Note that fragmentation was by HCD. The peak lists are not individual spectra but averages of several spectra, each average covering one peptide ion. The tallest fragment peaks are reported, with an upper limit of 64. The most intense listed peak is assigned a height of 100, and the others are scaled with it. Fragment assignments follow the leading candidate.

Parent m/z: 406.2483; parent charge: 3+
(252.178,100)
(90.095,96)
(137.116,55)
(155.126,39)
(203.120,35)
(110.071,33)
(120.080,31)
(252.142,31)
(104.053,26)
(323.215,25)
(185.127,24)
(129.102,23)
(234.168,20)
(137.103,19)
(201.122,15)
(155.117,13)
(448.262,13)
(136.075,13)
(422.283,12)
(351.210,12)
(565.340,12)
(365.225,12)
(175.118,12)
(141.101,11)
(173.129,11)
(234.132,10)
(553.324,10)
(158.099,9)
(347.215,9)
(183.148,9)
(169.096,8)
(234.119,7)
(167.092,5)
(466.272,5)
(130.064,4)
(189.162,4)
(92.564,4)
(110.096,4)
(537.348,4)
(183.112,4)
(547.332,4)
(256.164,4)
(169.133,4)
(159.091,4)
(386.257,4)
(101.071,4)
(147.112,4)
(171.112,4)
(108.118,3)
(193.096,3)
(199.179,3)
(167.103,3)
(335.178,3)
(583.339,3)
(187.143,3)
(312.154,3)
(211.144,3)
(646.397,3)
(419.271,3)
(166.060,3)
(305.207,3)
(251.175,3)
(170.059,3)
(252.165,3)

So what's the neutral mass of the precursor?
1215.723 Da. Working: subtract the proton mass 1.00728 from the m/z, then multiply by 3.

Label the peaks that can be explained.
- 252.18: y2
- 137.12: y1-18
- 155.13: y1
- 252.14: b2
- 104.05: immonium M
- 323.22: y3
- 234.17: y2-18
- 448.26: b4-18
- 422.28: y4
- 565.34: b5
- 365.23: b3
- 234.13: b2-18
- 553.32: y5
- 347.22: b3-18
- 466.27: b4
- 537.35: a5
- 547.33: b5-18
- 646.40: b6-18
- 305.21: y3-18

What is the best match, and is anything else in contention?
K[+8.0142]DITVVMVAPK[+8.0142]
Certainty: 99%